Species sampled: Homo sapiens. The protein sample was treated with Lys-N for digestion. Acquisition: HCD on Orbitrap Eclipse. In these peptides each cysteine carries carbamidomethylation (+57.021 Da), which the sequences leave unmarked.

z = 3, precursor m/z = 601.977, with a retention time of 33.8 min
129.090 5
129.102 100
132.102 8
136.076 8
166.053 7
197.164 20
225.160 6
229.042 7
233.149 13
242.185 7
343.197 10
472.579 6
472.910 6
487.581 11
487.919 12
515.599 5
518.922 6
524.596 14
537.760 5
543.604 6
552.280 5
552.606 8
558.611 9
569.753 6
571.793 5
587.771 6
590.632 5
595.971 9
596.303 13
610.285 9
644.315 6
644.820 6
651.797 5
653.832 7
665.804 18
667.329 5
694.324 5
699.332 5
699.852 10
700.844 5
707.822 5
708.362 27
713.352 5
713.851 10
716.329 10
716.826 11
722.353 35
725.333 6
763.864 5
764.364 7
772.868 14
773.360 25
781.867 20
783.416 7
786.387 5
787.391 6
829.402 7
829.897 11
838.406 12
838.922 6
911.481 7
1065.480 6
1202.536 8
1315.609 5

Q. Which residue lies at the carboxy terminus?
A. L/I, that is, leucine or isoleucine.

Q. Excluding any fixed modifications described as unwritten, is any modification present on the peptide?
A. None.

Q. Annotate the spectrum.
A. 132.10 [y1]; 136.08 [imm(Y)]; 225.16 [b2-NH3]; 233.15 [y2]; 242.19 [b2]; 343.20 [y3-H2O]; 595.97 [parent-H2O^3+]; 596.30 [parent-NH3^3+]; 644.82 [b10-H2O^2+]; 653.83 [b10^2+]; 713.35 [y6]; 713.85 [b11-NH3^2+]; 716.33 [y11-H2O^2+]; 716.83 [y11-NH3^2+]; 722.35 [b11^2+]; 725.33 [y11^2+]; 772.87 [y12-H2O^2+]; 773.36 [y12-NH3^2+]; 781.87 [y12^2+]; 786.39 [b12^2+]; 829.40 [y13-H2O^2+]; 829.90 [y13-NH3^2+]; 838.41 [y13^2+]

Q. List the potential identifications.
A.
1) KILQCYRENTHQTL - almost certain, 99%

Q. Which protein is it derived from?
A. MICOS complex subunit MIC19 (CHCHD3, Q9NX63), residues 189 to 202.